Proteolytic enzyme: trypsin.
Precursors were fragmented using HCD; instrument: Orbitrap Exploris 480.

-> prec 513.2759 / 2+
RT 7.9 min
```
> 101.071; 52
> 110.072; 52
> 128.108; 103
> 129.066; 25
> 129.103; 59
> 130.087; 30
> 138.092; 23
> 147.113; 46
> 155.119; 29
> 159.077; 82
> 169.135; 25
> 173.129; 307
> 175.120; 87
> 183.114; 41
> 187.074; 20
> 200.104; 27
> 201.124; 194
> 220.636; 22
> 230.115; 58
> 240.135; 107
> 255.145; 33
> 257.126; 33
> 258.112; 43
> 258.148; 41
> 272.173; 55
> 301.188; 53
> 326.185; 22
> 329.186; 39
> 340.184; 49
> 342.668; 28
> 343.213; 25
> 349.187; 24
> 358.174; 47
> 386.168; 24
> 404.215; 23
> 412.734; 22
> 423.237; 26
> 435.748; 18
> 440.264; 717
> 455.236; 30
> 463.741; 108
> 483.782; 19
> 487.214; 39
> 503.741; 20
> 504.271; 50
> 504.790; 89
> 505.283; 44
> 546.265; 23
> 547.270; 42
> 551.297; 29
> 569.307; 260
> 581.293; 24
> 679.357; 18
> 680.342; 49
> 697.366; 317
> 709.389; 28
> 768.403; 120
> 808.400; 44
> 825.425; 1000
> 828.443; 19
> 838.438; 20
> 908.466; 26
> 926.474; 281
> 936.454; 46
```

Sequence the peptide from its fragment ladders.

The precursor ion at m/z 513.2759 carries charge 2+, so its neutral mass is 1024.537 Da.

Stepping through the y ions from the C-terminus, beginning from water plus a proton (19.018):
y1 175.120: +156.102 = R
y2 272.173: +97.053 = P
y3 343.213: +71.040 = A
y4 440.264: +97.051 = P
y5 569.307: +129.043 = E
y6 697.366: +128.059 = Q
y7 768.403: +71.037 = A
y8 825.425: +57.022 = G
y9 926.474: +101.049 = T
Interval from the last y ion to the full peptide (MH+): 99.07 = V

b-ion ladder, read starting at the N-terminus, from a single proton (1.007):
b2 201.124: +200.117 = a gap, perhaps L/I + S, or T + V
b3 258.148: +57.024 = G
b4 329.186: +71.038 = A

With a calculated mass of 1024.530 Da, VTGAQEPAPR is the matched peptide.

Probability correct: 99%
Identified fragments:
m/z 101.071: immonium Q
m/z 129.066: GA internal
m/z 159.077: TG internal
m/z 173.129: a2
m/z 175.120: y1
m/z 183.114: b2-H2O
m/z 200.104: AQ internal
m/z 201.124: b2
m/z 230.115: TGA internal
m/z 240.135: b3-H2O
m/z 255.145: y2-NH3
m/z 257.126: GAQ internal
m/z 258.112: QE internal
m/z 258.148: b3
m/z 272.173: y2
m/z 301.188: a4
m/z 326.185: y3-NH3
m/z 329.186: b4
m/z 340.184: y6-H2O++
m/z 343.213: y3
m/z 349.187: y6++
m/z 358.174: TGAQ internal
m/z 386.168: GAQE internal
m/z 404.215: y8-H2O++
m/z 423.237: y4-NH3
m/z 440.264: y4
m/z 463.741: y9++
m/z 504.271: precursor-H2O++
m/z 551.297: y5-H2O
m/z 569.307: y5
m/z 679.357: y6-H2O
m/z 680.342: y6-NH3
m/z 697.366: y6
m/z 768.403: y7
m/z 808.400: y8-NH3
m/z 825.425: y8
m/z 908.466: y9-H2O
m/z 926.474: y9